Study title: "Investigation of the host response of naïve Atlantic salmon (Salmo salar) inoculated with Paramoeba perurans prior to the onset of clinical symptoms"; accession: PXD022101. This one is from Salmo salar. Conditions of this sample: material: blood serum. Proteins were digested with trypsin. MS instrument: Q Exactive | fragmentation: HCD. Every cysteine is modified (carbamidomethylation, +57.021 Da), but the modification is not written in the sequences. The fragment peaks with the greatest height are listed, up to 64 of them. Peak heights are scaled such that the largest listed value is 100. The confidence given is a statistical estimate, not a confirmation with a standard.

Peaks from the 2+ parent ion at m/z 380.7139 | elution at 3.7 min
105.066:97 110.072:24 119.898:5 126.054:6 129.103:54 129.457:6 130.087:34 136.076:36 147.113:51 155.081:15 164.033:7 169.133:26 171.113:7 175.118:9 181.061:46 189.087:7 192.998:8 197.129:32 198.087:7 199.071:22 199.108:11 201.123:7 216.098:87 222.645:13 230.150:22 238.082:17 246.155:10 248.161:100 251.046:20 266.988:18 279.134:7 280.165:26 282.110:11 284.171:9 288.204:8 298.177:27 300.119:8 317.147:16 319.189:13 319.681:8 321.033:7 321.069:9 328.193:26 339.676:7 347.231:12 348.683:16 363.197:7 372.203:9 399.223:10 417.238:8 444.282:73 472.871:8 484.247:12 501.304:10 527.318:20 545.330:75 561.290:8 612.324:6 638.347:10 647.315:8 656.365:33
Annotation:
- 129.103: y1-H2O
- 130.087: y1-NH3
- 147.113: y1
- 169.133: int PV-CO
- 171.113: int TP-CO
- 189.087: int ST
- 197.129: int PV
- 198.087: b2-H2O
- 199.071: b2-NH3
- 199.108: int TP
- 201.123: int VT
- 216.098: b2
- 222.645: y4^2
- 230.150: y2-H2O
- 248.161: y2
- 280.165: int TPV-H2O
- 298.177: int TPV
- 300.119: b3-NH3
- 317.147: b3
- 347.231: y3
- 372.203: precursor-NH3^2
- 399.223: int TPVT
- 444.282: y4
- 527.318: y5-H2O
- 545.330: y5
Top hit: QSTPVTK - strong; else SQTPVTK - very weak
These differ by one swap of neighbours.
Chemical formula: C32H57N9O12 | Matched intensity: 58% | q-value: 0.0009 | Protein: Kelch repeat and BTB domain-containing protein 11 (kbtbd11, A0A1S3MTD2) | Protein positions: 67-73 | Organism: Salmo salar | Residues whose order the peaks leave open: Q1-S2